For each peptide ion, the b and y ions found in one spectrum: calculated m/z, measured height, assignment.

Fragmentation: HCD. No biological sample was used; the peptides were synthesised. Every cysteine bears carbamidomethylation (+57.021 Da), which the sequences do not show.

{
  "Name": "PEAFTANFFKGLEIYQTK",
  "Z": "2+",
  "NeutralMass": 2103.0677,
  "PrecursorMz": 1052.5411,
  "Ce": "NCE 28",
  "mass_to_charge": [298.140,539.282,951.515,1226.678,939.493,248.160,1487.789,227.103,1659.874,1558.826,445.208,652.366,878.404,781.409,1079.609,376.219,1728.863,903.975,1565.800,617.293,1373.746,731.336,1452.716,830.441,1025.473,1323.673,979.488,546.256,1004.015,1210.589,779.917,147.113,928.965,1806.943],
  "relInt": [100,91,81,76,68,60,54,48,47,43,42,40,37,36,36,33,30,27,26,26,26,25,23,23,22,21,17,16,15,15,14,14,13,11],
  "ann": ["b3","y4","y8","y10","y16++","y2","y12","b2","y14","y13","b4","y5","b8","y6","y9","y3","b15","y15++","b14","b6","y11","b7","b13","y14++","b9","b12","b17++","b5","y17++","b11","y13++","y1","b16++","y15"]
}

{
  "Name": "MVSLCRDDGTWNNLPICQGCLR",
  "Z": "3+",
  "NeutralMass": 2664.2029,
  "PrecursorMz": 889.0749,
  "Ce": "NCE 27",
  "mass_to_charge": [1003.481,502.244,793.344,831.872,775.330,1218.054,1135.487,1662.736,906.428,1116.565,231.116,505.255,977.418,1321.566,718.308,633.314,1230.608,1549.652,558.786,1435.609,318.148,1344.651,862.391,1034.439,175.119,397.176,1117.996,448.234,661.287],
  "relInt": [100,18,15,12,9,8,7,5,5,5,5,5,5,5,4,4,4,3,3,3,2,2,2,2,2,1,1,1,1],
  "ann": ["y8","y8++","y6","b14++","b13++","y20++","b10","b14","y7","y9","b2","y4","b8","b11","b12++","y5","y10","b13","y9++","b12","b3","y11","b7","b9","y1","y6++","y18++","y3","b11++"]
}

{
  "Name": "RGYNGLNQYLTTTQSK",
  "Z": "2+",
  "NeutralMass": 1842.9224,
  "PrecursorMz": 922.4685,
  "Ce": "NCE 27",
  "mass_to_charge": [1179.591,1066.506,1610.792,1482.734,665.346,1381.686,362.203,463.251,640.823,1280.638,234.145,564.299,147.113,903.443,661.342,849.416],
  "relInt": [100,64,62,60,55,53,49,49,49,45,44,42,33,31,30,26],
  "ann": ["b10","b9","b14","b13","y6","b12","y3","y4","b11++","b11","y2","y5","y1","b8","b6","b15++"]
}

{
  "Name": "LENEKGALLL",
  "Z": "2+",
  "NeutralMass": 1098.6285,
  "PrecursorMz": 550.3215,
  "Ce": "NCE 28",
  "mass_to_charge": [855.457,132.102,245.186,857.509,243.134,968.541,742.373,428.232,986.552,484.774,486.219,614.314,614.424,357.177,371.690,671.336,358.270,493.779,429.258,486.329],
  "relInt": [100,41,41,36,36,31,24,15,9,7,7,6,5,4,3,2,1,1,1,1],
  "ann": ["b8","y1","y2","y8","b2","b9","b7","b8++","y9","b9++","b4","b5","y6","b3","b7++","b6","y3","y9++","y8++","y5"]
}

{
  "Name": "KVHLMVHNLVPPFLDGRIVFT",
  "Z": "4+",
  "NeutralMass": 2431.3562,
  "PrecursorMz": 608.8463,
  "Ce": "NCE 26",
  "mass_to_charge": [609.354,586.342,807.436,120.066,756.929,536.808,1171.677,267.134,634.868,391.230,722.750,920.520,423.581,631.351,692.409,771.773,689.728,480.266,460.764,690.052,358.208,228.171],
  "relInt": [100,59,23,20,19,18,13,12,10,8,8,7,7,5,5,4,4,4,4,3,2,2],
  "ann": ["b5","b10++","y7","y1","b13++","b9++","b10","y2","b11++","b10+++","b19+++","y8","b11+++","y11++","y6","b20+++","b18+++","b8++","y8++","y18+++","b9+++","b2"]
}

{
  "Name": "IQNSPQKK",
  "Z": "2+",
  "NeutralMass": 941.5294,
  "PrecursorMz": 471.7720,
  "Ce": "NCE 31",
  "mass_to_charge": [701.394,242.150,147.113,829.453,356.193,415.230,294.179],
  "relInt": [100,56,31,20,6,4,4],
  "ann": ["y6","b2","y1","y7","b3","y7++","y5++"]
}

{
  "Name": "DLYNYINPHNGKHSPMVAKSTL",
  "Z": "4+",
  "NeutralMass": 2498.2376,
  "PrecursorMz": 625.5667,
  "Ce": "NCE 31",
  "mass_to_charge": [802.422,229.118,132.102,703.362,233.150,665.347,859.444,846.475,915.986,757.716,423.741,535.284,519.314,573.298,685.366,753.896,610.993,749.423,535.787,795.411,997.517,502.933,448.277,618.382,628.345,392.182],
  "relInt": [100,89,73,62,62,49,45,45,43,42,30,29,27,27,23,21,21,17,17,16,15,15,13,11,10,10],
  "ann": ["y15++","b2","y1","y19+++","y2","y18+++","y16++","y8","y17++","y20+++","y8++","y15+++","y5","y16+++","y13++","y14++","y17+++","y7","y10++","y21+++","y18++","y14+++","y4","y6","y12++","b3"]
}

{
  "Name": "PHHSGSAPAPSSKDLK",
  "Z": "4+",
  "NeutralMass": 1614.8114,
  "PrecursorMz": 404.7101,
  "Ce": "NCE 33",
  "mass_to_charge": [337.654,774.436,260.197,387.721,235.119,674.300,147.113,603.263,386.180],
  "relInt": [100,97,92,69,49,49,48,36,33],
  "ann": ["b7++","y7","y2","y7++","b2","b7","y1","b6","b8++"]
}

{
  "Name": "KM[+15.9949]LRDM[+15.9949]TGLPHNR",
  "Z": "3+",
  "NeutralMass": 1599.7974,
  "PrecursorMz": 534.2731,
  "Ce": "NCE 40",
  "mass_to_charge": [523.274,262.140,175.119,426.221,289.162,693.379,736.858,636.358,213.614,663.341,794.427,483.231,195.114,965.454,660.350,276.138],
  "relInt": [100,47,47,20,13,11,10,9,9,8,5,5,5,4,4,3],
  "ann": ["y4","y4++","y1","y3","y2","y6","y12++","y5","y3++","y11++","y7","b8++","b3++","b8","b5","b2"]
}

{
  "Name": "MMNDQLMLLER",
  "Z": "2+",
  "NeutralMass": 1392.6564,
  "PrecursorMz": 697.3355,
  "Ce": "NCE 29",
  "mass_to_charge": [1131.583,661.370,774.454,530.330,1017.540,902.513,417.246,263.088,304.162,175.119,492.158,377.131,1262.623,620.217,733.301,631.815,864.341,451.760,977.425],
  "relInt": [100,90,69,52,43,43,42,42,28,24,14,13,12,6,5,3,1,1,1],
  "ann": ["y9","y5","y6","y4","y8","y7","y3","b2","y2","y1","b4","b3","y10","b5","b6","y10++","b7","y7++","b8"]
}

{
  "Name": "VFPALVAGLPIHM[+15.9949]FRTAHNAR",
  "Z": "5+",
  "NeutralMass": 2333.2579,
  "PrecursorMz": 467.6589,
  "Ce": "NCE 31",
  "mass_to_charge": [489.586,733.875,628.807,419.540,569.967,528.318,247.144,415.234,685.349,560.277,854.447,457.235,818.928,486.760,627.386,344.197,527.281,546.288,175.119,755.445,602.990,360.199,497.258,903.981,608.366,640.684,669.343,568.295,246.156,413.226],
  "relInt": [100,61,45,20,19,16,15,13,12,11,7,7,7,7,6,5,5,5,4,2,2,2,2,1,1,1,1,1,1,1],
  "ann": ["y12+++","y12++","y10++","y10+++","y15+++","b5","b2","b4","y11++","y9++","y15++","y11+++","y14++","y8++","b6","b3","y13+++","y14+++","y1","b8","y16+++","y3","y4","y16++","b12++","y17+++","y6","y5","y2","y7++"]
}

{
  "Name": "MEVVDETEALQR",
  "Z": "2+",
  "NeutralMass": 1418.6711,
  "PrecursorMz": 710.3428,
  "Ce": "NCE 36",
  "mass_to_charge": [261.090,961.458,1060.527,846.432,360.159,1159.595,717.389,487.299,175.119,616.341,303.178,416.262,1288.638,574.254,459.227],
  "relInt": [100,58,43,29,25,22,19,16,13,9,5,5,3,1,1],
  "ann": ["b2","y8","y9","y7","b3","y10","y6","y4","y1","y5","y2","y3","y11","b5","b4"]
}

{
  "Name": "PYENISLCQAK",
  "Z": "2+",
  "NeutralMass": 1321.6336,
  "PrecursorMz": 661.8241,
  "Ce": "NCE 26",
  "mass_to_charge": [706.355,1062.525,261.123,933.482,504.209,390.166,1225.588,617.293,819.439,506.239,619.323,147.113,218.150,613.298,346.208,1105.498],
  "relInt": [100,77,54,51,31,31,31,30,17,17,17,5,5,5,4,3],
  "ann": ["y6","y9","b2","y8","b4","b3","y10","b5","y7","y4","y5","y1","y2","y10++","y3","b9"]
}